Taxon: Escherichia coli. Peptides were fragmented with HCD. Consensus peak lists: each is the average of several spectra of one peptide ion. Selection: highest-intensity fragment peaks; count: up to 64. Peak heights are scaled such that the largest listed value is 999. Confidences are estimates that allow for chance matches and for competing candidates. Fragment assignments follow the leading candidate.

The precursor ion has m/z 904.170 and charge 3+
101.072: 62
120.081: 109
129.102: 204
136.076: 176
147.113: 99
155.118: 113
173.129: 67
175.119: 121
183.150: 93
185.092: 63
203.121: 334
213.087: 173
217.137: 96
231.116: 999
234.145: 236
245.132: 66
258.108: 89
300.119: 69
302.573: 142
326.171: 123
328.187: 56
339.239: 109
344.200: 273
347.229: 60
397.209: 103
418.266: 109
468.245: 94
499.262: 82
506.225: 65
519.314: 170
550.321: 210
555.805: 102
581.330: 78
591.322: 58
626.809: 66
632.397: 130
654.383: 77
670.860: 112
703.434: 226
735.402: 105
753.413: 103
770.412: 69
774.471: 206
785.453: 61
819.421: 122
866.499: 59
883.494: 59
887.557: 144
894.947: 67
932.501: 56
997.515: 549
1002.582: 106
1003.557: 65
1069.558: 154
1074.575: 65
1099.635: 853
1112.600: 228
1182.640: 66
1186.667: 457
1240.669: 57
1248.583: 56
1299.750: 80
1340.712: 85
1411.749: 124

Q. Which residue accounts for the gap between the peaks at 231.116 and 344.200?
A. Difference 113.084, in line with leucine or isoleucine (L/I) (residue mass 113.084).

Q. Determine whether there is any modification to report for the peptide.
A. No, none to report.

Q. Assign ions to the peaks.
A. 129.10 y1-H2O, 147.11 y1, 185.09 internal SP, 203.12 a2, 213.09 internal PD, 217.14 internal MI-CO, 231.12 b2, 234.15 y2, 245.13 internal MI, 300.12 internal SPD, 326.17 internal PDL, 328.19 internal VDI, 339.24 internal PLK, 344.20 b3, 347.23 y3, 397.21 internal PDLA, 418.27 y4, 468.25 internal PDLAA, 519.31 y5, 550.32 y11++, 581.33 internal PDLAAL, 632.40 y6, 654.38 internal PLKSEV, 670.86 b12++, 703.43 y7, 774.47 y8, 887.56 y9, 1002.58 y10, 1099.64 y11, 1112.60 b10, 1182.64 b23++, 1186.67 y12, 1299.75 y13, 1340.71 b12, 1411.75 b13

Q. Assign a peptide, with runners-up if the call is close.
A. VMIPLKSEVDIDALSPDLAALTAISK
Posterior probability: 0.99

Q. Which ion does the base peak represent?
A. m/z 231.116 is identified as b2, representing the first 2 residues (VM), charge 1+.

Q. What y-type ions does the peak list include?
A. y1, y2, y3, y4, y5, y6, y7, y8, y9, y10, y11, y12 and y13.

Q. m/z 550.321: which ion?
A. mz=550.321; ion=y11++; description=the last 11 residues (PDLAALTAISK), charge 2+

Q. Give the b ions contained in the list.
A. b2, b3, b10, b12, b13 and b23.